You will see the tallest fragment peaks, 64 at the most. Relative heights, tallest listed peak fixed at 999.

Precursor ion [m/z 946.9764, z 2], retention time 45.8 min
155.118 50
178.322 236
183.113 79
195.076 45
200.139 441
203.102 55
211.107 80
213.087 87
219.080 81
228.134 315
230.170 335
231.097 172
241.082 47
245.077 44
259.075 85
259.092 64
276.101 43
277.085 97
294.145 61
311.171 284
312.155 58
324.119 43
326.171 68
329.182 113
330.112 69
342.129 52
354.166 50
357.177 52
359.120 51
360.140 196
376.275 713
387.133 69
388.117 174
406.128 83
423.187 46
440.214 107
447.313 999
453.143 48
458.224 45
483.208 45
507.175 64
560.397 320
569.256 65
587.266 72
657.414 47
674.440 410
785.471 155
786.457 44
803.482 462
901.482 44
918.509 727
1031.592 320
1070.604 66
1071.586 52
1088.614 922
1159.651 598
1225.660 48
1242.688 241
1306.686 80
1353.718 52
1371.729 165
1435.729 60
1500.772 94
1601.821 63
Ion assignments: y1 at 376.28, y2 at 447.31, y3 at 560.40, y4 at 674.44, y5 at 803.48, y6 at 918.51, y7 at 1031.59, y8 at 1088.61, y9 at 1159.65, y10 at 1306.69, y11 at 1435.73, b2 at 228.13, b3 at 329.18, b4 at 458.22, b5 at 587.27, y4-17 at 657.41, y5-18 at 785.47, y5-17 at 786.46, y6-17 at 901.48, y8-18 at 1070.60, y8-17 at 1071.59, y10-64 at 1242.69, y11-64 at 1371.73, y12-64 at 1500.77, y13-64 at 1601.82, b2-17 at 211.11, b3-18 at 311.17, b3-17 at 312.16, b4-18 at 440.21, b5-18 at 569.26, a2 at 200.14, int(TE-28) at 203.10, int(TE-18) at 213.09, int(M(ox)A) at 219.08, int(TE) at 231.10, int(EE-18) at 241.08, int(DE) at 245.08, int(EM(ox)-18) at 259.08, int(EE) at 259.09, int(M(ox)AG) at 276.10, int(EM(ox)) at 277.09, int(TEE-18) at 342.13, int(ENI) at 357.18, int(DEN) at 359.12, int(TEE) at 360.14, int(EEM(ox)-18) at 388.12, int(EEM(ox)) at 406.13, int(TEEM(ox)) at 507.18, cleaved tag at 230.17
Best hit: NLTEEM(ox)AGLDENIAK(tmt) (99%)
Molecular formula: C76[13C]4H134N19[15N]O30S | Explained intensity: 91% | Cleavages seen: 13 of 14 | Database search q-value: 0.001 | Stretches of unproven order: N1-L2

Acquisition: organism=Mus musculus. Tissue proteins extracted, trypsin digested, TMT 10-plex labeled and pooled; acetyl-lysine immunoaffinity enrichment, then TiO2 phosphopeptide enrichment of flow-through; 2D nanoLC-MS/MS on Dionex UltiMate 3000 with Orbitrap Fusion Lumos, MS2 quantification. Recorded for this sample: strain: C57BL/6J; material: quadriceps muscle; extract: TiO2 phosphopeptide enrichment (acetyl-lysine flow-through); sex: female; mixed groups: young, aged, aged + Corylin, pooled reference. Cleavage enzyme: trypsin. Measured on Orbitrap Fusion Lumos.